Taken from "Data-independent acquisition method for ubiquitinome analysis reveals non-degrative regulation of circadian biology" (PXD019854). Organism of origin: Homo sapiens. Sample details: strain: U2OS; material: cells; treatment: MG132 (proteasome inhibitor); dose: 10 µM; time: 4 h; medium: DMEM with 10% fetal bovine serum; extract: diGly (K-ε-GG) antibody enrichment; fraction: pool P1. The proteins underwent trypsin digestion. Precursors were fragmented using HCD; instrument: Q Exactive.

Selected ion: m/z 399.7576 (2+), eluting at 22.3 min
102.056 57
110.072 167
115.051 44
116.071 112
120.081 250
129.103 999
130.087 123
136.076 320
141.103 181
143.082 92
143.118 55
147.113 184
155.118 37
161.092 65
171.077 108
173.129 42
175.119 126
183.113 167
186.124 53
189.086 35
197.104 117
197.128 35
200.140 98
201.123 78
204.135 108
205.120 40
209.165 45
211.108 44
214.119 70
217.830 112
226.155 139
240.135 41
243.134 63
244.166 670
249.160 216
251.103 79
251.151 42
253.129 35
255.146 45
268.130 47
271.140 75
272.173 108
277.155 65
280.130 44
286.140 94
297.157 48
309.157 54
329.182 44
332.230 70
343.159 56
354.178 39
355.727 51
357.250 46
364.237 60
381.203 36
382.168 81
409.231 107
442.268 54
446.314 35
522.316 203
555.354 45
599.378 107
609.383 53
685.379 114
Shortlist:
  AKEIIPK (confidence 75%)
  AKEILPK (confidence 25%)
Measured neutral mass: 797.501 Da
Interpreted peaks (best match): {"y1": 147.113, "y2": 244.166, "y3": 357.250, "y5": 599.378, "y6++": 364.237, "b2": 200.140, "b3": 329.182, "b4": 442.268, "b5": 555.354, "y1-H2O": 129.103, "y1-NH3": 130.087, "y2-H2O": 226.155, "y6-NH3++": 355.727, "b2-NH3": 183.113, "imm. E": 102.056}